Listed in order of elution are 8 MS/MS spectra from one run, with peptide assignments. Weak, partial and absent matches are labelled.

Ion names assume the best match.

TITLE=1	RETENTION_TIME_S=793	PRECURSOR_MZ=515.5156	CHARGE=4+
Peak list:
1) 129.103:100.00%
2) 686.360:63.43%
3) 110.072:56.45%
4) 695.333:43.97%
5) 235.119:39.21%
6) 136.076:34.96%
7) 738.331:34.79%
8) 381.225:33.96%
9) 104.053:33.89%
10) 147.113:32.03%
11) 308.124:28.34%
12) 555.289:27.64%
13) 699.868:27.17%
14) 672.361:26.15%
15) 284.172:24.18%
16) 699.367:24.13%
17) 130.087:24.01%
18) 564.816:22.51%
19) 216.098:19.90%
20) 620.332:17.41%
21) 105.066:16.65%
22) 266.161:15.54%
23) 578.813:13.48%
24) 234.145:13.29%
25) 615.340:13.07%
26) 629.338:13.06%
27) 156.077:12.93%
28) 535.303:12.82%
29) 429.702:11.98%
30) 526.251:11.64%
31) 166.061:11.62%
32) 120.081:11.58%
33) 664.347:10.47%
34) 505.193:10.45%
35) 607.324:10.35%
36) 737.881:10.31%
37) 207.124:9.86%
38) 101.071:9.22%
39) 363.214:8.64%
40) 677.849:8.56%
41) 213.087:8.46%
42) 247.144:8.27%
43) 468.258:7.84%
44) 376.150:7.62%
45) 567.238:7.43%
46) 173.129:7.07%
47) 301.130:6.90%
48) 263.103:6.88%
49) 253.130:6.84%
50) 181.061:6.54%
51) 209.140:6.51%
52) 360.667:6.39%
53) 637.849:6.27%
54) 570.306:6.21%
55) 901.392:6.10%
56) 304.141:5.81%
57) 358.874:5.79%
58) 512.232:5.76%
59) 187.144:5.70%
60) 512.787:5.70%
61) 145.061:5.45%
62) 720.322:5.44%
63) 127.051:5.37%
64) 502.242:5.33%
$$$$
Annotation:
- 147.113: y1+ +K
- 284.172: y2+ +H
- 381.225: y3+ +P
- 468.258: y4+ +S
- 555.289: y5+ +S
- 216.098: b2+ +SQ
- 578.813: b11++
- 629.338: b12++ +T
- 686.360: b13++ +N
- 129.103: y1-H2O+
- 130.087: y1-NH3+
- 266.161: y2-H2O+
- 363.214: y3-H2O+
- 620.332: b12-H2O++
- 677.849: b13-NH3++
- 101.071: imm. Q
- 104.053: imm. M
- 110.072: imm. H
Best match: SQTVARNRSGVTNMSSPHK selected as M+2 (firm)
Molecular formula: C82H141N31O29S; Protein match: TBC1 domain family member 13 (Tbc1d13, Q8R3D1); Species: Mus musculus; Order not shown by the fragments: S1-Q2, T3-V11

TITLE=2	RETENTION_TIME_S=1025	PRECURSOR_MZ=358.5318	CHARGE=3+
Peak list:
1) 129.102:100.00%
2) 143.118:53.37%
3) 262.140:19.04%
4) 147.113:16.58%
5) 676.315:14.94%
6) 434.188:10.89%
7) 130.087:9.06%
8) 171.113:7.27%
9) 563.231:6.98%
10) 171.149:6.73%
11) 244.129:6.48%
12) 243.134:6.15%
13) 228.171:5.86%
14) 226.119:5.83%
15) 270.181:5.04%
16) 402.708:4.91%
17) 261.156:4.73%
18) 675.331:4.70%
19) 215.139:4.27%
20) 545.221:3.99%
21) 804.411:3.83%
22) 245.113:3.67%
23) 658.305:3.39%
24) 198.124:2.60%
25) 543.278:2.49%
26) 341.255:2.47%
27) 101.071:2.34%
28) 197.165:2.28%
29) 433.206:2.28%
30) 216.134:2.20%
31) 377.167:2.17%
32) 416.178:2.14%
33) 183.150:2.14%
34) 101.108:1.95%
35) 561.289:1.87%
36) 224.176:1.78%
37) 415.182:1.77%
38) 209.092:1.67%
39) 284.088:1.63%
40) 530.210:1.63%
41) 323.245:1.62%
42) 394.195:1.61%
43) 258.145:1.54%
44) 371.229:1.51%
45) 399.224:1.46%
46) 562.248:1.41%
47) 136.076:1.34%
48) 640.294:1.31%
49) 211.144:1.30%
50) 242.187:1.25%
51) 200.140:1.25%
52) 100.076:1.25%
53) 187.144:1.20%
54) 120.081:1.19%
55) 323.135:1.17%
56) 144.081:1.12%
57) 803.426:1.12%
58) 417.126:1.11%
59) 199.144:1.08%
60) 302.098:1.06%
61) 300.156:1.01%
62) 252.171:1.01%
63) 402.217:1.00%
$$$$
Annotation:
- 147.113: y1+ +K
- 262.140: y2+ +N[Deamidated]
- 377.167: y3+ +D
- 434.188: y4+ +G
- 563.231: y5+ +E
- 676.315: y6+ +L
- 804.411: y7+ +K
- 402.708: y7++
- 171.113: b2+ +AV
- 270.181: b3+ +V
- 129.102: y1-H2O+
- 130.087: y1-NH3+
- 244.129: y2-H2O+
- 245.113: y2-NH3+
- 416.178: y4-H2O+
- 545.221: y5-H2O+
- 658.305: y6-H2O+
- 394.195: y7-NH3++
- 252.171: b3-H2O+
- 143.118: a2+
- 242.187: a3+
- 171.149: internal VV-CO
- 199.144: internal VV
- 215.139: internal LE-CO
- 228.171: internal VK
- 243.134: internal LE
- 284.088: internal EGD-H2O
- 300.156: internal LEG
- 302.098: internal EGD
- 341.255: internal VKL
- 371.229: internal KLE
- 415.182: internal LEGD
- 417.126: internal EGDN[Deamidated]
- 101.108: imm. K
Best match: AVVKLEGDN[Deamidated]K (firm)
Molecular formula: C46H80N12O17; Protein match: Fatty acid-binding protein, liver (Fabp1, P12710); Species: Mus musculus; Order not shown by the fragments: A1-V2

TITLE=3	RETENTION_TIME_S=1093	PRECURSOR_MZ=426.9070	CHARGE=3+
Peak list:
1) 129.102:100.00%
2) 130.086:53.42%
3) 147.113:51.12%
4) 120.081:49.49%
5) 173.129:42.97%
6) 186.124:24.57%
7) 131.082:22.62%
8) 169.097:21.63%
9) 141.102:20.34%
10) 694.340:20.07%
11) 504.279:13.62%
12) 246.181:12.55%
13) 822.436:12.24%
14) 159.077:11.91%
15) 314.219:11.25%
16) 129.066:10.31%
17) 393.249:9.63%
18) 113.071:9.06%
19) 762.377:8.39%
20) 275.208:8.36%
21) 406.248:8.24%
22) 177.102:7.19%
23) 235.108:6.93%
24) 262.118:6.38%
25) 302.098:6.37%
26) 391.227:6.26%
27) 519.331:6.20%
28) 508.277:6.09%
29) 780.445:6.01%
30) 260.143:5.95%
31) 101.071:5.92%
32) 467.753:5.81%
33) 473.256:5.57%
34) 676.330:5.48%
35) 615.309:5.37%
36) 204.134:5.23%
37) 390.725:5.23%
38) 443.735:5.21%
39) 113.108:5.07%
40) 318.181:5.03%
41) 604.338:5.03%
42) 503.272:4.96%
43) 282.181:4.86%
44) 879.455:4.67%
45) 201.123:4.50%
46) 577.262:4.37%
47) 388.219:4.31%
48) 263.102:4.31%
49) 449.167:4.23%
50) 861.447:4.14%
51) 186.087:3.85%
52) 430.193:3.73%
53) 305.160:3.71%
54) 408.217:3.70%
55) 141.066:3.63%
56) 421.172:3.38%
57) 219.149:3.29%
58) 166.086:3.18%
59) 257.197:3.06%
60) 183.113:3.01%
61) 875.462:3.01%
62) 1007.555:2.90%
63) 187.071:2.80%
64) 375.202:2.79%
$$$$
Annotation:
- 147.113: y1+ +K
- 246.181: y2+ +V
- 393.249: y3+ +F
- 508.277: y4+ +D
- 694.340: y6+ +GE
- 879.455: y7+ +K[Carbamidomethyl]
- 1007.555: y8+ +K
- 504.279: y8++
- 604.338: y10++ +SI
- 159.077: b2+ +AS
- 443.735: b8++
- 129.102: y1-H2O+
- 130.086: y1-NH3+
- 676.330: y6-H2O+
- 861.447: y7-H2O+
- 141.066: b2-H2O+
- 131.082: a2+
- 302.098: internal GED
- 449.167: internal GEDF
- 120.081: imm. F
Best match: ASIKK[Carbamidomethyl]GEDFVK (tentative); ASIK[Carbamidomethyl]KGEDFVK (speculative)

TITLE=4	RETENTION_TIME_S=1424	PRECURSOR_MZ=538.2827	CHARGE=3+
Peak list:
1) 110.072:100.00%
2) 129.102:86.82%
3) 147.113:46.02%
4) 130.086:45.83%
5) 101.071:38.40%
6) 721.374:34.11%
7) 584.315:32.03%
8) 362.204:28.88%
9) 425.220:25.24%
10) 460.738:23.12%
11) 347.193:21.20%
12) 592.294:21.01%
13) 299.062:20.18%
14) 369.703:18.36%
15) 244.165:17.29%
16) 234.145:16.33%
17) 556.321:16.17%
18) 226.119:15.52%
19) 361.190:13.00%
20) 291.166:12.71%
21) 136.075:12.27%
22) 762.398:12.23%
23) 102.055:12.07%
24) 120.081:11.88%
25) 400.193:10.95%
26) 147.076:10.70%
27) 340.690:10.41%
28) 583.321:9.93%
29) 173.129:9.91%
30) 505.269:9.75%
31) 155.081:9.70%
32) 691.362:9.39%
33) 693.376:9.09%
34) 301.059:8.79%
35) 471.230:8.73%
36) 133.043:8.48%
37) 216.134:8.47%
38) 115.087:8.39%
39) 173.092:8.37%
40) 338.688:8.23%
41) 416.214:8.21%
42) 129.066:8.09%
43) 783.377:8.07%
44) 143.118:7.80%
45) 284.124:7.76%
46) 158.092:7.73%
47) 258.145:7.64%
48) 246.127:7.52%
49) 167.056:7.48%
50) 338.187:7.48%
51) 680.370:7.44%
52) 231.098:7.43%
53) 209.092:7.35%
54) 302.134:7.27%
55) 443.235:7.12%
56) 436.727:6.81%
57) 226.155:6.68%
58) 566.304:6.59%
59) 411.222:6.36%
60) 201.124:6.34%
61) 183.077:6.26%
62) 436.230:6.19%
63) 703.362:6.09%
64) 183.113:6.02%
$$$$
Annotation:
- 147.113: y1+ +K
- 234.145: y2+ +S
- 291.166: y3+ +G
- 362.204: y4+ +A
- 246.127: y5++ +E
- 592.294: y6+ +T
- 691.362: y7+ +V
- 762.398: y8+ +A
- 400.193: b3+ +ENR
- 471.230: b4+ +A
- 584.315: b5+ +L
- 721.374: b6+ +H
- 361.190: b6++
- 425.220: b7++ +Q
- 460.738: b8++ +A
- 129.102: y1-H2O+
- 130.086: y1-NH3+
- 216.134: y2-H2O+
- 173.092: y4-NH3++
- 436.727: y9-H2O++
- 566.304: b5-H2O+
- 703.362: b6-H2O+
- 416.214: b7-H2O++
- 102.055: a1+
- 443.235: a4+
- 556.321: a5+
- 693.376: a6+
- 129.066: internal AG
- 173.129: internal VT-CO
- 183.113: internal VT-H2O
- 201.124: internal VT
- 231.098: internal TE
- 284.124: internal TEA-H2O
- 302.134: internal TEA
- 436.230: internal HQAV
- 101.071: imm. Q
- 110.072: imm. H
Best match: ENRALHQAVTEAGSK selected as M+2 (firm)
Molecular formula: C66H111N23O24; Protein match: Protein Daple (Ccdc88c, Q6VGS5); Species: Mus musculus; Order not shown by the fragments: E1-R3

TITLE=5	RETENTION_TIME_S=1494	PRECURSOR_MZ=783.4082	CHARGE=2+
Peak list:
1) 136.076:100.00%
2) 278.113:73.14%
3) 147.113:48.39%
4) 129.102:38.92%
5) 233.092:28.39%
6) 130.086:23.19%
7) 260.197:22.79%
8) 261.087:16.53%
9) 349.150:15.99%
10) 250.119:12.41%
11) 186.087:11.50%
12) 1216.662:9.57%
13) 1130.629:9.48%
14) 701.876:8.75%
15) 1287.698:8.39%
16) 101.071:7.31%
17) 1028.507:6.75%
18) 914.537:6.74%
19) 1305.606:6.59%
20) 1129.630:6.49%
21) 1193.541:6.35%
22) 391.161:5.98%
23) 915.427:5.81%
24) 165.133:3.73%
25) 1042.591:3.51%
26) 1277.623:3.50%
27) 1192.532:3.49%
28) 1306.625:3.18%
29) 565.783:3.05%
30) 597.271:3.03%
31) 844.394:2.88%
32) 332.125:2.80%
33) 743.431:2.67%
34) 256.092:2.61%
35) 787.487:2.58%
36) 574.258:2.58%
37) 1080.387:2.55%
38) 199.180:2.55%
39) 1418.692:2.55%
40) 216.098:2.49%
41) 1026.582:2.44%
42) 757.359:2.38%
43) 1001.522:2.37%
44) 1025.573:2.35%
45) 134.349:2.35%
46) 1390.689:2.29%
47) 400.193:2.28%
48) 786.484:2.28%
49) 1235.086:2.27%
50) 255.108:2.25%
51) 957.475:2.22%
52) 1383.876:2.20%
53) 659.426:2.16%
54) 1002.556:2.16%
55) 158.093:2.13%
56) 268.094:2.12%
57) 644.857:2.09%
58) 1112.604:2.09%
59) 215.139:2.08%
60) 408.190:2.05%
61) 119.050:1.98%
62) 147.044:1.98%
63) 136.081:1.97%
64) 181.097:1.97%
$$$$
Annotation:
- 147.113: y1+ +K
- 260.197: y2+ +I
- 786.484: y6+
- 914.537: y7+ +Q
- 1042.591: y8+ +Q
- 1129.630: y9+ +S
- 1216.662: y10+ +S
- 1287.698: y11+ +A
- 278.113: b2+ +YN
- 349.150: b3+ +A
- 1192.532: b10+
- 1305.606: b11+ +I
- 1418.692: b12+ +I
- 129.102: y1-H2O+
- 130.086: y1-NH3+
- 1025.573: y8-NH3+
- 1112.604: y9-NH3+
- 261.087: b2-NH3+
- 332.125: b3-NH3+
- 250.119: a2+
- 1277.623: a11+
- 158.093: internal NA-CO
- 186.087: internal NA
- 216.098: internal SQ
- 101.071: imm. Q
- 136.076: imm. Y
- 787.487: y6+ 13C
- 1026.582: y8-NH3+ 13C
- 1130.629: y9+ 13C
- 1193.541: b10+ 13C
Best match: YNASSQQQREIIK selected as M+1 (firm)
Molecular formula: C66H109N21O23; Protein match: Rho GTPase-activating protein 12 (Arhgap12, Q8C0D4); Species: Mus musculus; Order not shown by the fragments: Y1-N2, Q8-E10

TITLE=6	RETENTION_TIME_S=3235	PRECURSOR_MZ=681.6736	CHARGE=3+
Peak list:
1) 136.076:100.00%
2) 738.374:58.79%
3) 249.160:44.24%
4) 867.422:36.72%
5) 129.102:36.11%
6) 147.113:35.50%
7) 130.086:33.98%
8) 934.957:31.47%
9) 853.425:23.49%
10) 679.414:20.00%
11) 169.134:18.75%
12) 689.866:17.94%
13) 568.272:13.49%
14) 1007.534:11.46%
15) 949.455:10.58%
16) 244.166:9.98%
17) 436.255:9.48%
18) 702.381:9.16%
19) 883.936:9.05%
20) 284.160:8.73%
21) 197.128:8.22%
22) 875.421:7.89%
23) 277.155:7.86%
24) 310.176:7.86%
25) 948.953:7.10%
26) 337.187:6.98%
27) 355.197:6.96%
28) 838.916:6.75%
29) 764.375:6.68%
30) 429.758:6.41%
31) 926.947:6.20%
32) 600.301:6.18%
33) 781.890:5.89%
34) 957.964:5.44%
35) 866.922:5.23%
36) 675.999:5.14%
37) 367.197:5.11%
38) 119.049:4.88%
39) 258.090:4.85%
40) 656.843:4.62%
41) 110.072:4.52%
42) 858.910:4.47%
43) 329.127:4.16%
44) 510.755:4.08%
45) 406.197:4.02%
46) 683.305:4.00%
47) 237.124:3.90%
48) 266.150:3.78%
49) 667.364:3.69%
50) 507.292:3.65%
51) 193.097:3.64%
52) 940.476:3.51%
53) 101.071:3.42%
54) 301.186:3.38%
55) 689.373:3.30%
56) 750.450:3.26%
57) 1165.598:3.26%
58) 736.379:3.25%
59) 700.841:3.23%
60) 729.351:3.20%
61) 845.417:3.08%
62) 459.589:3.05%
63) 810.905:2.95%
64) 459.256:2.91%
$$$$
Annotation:
- 147.113: y1+ +K
- 310.176: y2+ +Y
- 367.197: y3+ +G
- 568.272: y5+ +SN
- 683.305: y6+ +N[Deamidated]
- 883.936: y15++
- 940.476: y16++ +I
- 277.155: b2+ +YI
- 406.197: b3+ +E
- 510.755: b8++
- 738.374: b12++
- 781.890: b13++ +S
- 838.916: b14++ +N
- 867.422: b15++ +G
- 948.953: b16++ +Y
- 129.102: y1-H2O+
- 130.086: y1-NH3+
- 810.905: y14-NH3++
- 875.421: y15-NH3++
- 858.910: b15-NH3++
- 249.160: a2+
- 675.999: parent-NH3+++
- 101.071: imm. Q
- 136.076: imm. Y
- 949.455: b16++ 13C
Best match: YIEAC[Carbamidomethyl]ARRIVQN[Deamidated]SNGYK (firm)
Molecular formula: C87H139N27O28S; Protein match: UDP-glucose 6-dehydrogenase (Ugdh, O70475); Species: Mus musculus; Order not shown by the fragments: A4-R8, I9-Q11

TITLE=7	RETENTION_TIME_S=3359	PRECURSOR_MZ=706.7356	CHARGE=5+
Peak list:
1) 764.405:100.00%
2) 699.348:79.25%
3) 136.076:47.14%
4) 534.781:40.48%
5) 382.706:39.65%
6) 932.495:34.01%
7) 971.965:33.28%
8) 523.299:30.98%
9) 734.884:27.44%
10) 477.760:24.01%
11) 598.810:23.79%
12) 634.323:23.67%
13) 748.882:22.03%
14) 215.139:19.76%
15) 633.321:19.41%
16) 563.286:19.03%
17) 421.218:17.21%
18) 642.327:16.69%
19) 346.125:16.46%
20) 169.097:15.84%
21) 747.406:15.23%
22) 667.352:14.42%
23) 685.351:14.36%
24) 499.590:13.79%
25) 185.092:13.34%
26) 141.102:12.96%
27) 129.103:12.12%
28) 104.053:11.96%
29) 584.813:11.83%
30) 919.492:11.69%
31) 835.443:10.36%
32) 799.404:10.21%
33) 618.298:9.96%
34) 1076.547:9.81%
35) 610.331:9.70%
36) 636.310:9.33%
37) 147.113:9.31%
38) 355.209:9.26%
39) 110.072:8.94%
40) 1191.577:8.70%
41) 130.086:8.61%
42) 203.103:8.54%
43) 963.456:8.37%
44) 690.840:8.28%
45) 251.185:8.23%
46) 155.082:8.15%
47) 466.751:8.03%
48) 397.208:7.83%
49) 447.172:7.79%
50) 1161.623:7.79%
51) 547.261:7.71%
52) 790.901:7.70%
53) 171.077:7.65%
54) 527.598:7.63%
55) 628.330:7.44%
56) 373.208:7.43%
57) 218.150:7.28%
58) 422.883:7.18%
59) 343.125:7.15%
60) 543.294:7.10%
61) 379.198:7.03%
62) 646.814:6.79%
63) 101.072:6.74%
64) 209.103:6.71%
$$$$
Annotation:
- 147.113: y1+ +K
- 218.150: y2+ +A
- 355.209: y3+ +H
- 523.299: y5+ +PA
- 610.331: y6+ +S
- 667.352: y7+ +G
- 764.405: y8+ +P
- 382.706: y8++
- 835.443: y9+ +A
- 932.495: y10+ +P
- 466.751: y10++
- 1076.547: y12+ +GS
- 1191.577: y13+ +N[Deamidated]
- 646.814: y14++ +T
- 421.218: b7++
- 477.760: b8++ +L
- 534.781: b9++ +N
- 598.810: b10++ +Q
- 642.327: b11++ +S
- 699.348: b12++ +N
- 748.882: b13++ +V
- 499.590: b13+++
- 799.404: b14++ +T
- 971.965: b17++ +TED
- 129.103: y1-H2O+
- 130.086: y1-NH3+
- 633.321: b11-H2O++
- 690.840: b12-NH3++
- 963.456: b17-NH3++
- 141.102: internal PA-CO
- 155.082: internal PG
- 169.097: internal PA
- 185.092: internal SP
- 203.103: internal TT
- 209.103: internal AH
- 346.125: internal TED
- 447.172: internal TTED
- 547.261: internal PGSPAH
- 101.072: imm. Q
- 104.053: imm. M
- 110.072: imm. H
- 136.076: imm. Y
Best match: RNRPETSLNQSNVTTEDMYTN[Deamidated]GSPAPGSPAHAK selected as M+1 (good)
Molecular formula: C145H230N46O55S; Protein match: 55 kDa erythrocyte membrane protein (Mpp1, P70290); Species: Mus musculus; Order not shown by the fragments: R1-S7, T15-D17, M18-Y19, G22-S23, P29-A30

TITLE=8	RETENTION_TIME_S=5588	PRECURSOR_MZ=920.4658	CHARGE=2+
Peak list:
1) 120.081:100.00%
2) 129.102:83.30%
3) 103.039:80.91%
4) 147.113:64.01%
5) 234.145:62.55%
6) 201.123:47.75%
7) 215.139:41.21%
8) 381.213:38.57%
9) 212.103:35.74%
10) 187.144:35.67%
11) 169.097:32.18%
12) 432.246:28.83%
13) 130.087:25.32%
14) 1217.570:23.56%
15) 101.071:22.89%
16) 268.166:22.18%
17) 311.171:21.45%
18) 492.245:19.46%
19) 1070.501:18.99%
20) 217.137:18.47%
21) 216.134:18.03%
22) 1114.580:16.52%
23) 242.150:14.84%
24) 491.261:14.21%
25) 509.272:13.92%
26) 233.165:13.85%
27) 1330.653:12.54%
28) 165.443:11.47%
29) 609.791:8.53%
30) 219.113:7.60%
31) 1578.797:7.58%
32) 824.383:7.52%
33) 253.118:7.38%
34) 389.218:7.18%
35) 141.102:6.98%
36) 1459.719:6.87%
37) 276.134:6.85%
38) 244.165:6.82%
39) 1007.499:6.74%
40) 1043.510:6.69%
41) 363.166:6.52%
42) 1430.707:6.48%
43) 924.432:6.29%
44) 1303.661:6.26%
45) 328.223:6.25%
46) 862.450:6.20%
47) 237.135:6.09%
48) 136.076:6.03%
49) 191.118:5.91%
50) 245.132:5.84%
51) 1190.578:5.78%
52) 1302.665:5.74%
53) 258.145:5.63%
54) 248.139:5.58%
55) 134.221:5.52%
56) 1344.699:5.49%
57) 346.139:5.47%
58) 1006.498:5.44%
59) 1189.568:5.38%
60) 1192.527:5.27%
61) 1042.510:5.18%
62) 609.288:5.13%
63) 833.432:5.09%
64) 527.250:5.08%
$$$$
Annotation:
- 147.113: y1+ +K
- 234.145: y2+ +S
- 381.213: y3+ +F
- 509.272: y4+ +Q
- 862.450: y14++
- 1070.501: b9+
- 1217.570: b10+ +F
- 609.288: b10++
- 1330.653: b11+ +I
- 129.102: y1-H2O+
- 130.087: y1-NH3+
- 216.134: y2-H2O+
- 491.261: y4-H2O+
- 492.245: y4-NH3+
- 924.432: b8-H2O+
- 201.123: a2+
- 1042.510: a9+
- 1302.665: a11+
- 242.150: internal IQ
- 248.139: internal QF-CO
- 276.134: internal QF
- 363.166: internal SQF
- 389.218: internal QFI
- 101.071: imm. Q
- 120.081: imm. F
- 609.791: b10++ 13C
- 1043.510: a9+ 13C
- 1303.661: a11+ 13C
Best match: DLPRMNQSQFIQFSK selected as M+1 (firm)
Molecular formula: C81H127N23O24S; Protein match: TBC1 domain family member 8B (Tbc1d8b, A3KGB4); Species: Mus musculus; Order not shown by the fragments: L2-Q9

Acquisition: The sample derives from Mus musculus. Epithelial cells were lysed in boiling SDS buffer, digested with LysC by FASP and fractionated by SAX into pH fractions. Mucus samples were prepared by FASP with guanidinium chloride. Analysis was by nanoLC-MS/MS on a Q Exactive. Conditions of this sample: fraction: SAX fraction pH 11. Peptide fragmentation: HCD.